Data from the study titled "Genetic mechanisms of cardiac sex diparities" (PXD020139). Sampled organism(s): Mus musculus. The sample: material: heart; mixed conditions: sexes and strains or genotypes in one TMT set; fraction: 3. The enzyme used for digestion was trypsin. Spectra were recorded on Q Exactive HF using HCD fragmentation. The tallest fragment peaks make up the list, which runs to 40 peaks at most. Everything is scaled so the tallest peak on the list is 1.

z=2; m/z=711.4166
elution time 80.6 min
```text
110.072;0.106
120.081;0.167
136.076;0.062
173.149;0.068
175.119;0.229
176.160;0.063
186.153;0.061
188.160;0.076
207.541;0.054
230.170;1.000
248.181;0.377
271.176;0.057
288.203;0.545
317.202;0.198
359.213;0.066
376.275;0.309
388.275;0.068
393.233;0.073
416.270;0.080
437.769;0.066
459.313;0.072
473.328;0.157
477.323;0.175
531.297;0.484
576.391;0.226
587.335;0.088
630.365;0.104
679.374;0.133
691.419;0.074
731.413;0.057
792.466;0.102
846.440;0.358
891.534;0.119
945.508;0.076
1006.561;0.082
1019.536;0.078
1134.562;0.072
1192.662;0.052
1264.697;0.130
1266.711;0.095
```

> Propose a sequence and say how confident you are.
  [TMT6plex]-SVDVTDVTK[TMT6plex] (confidence 99%)

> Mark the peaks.
230.17: tag ion | 317.20: b(1) | 376.28: y(1) | 388.28: a(2) | 416.27: b(2) | 459.31: y(2)-H2O | 477.32: y(2) | 531.30: b(3) | 576.39: y(3) | 630.37: b(4) | 691.42: y(4) | 731.41: b(5) | 792.47: y(5) | 846.44: b(6) | 891.53: y(6) | 945.51: b(7) | 1006.56: y(7)

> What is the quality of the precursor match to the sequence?
The theoretical value, m/z 711.4162, yields a relative error of +0.5 ppm.

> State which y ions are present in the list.
y1, y2, y3, y4, y5, y6 and y7.

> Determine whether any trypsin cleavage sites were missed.
No missed cleavages.

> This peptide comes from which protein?
Lysine-specific demethylase PHF2 (Phf2, Q9WTU0), residues 158 to 166.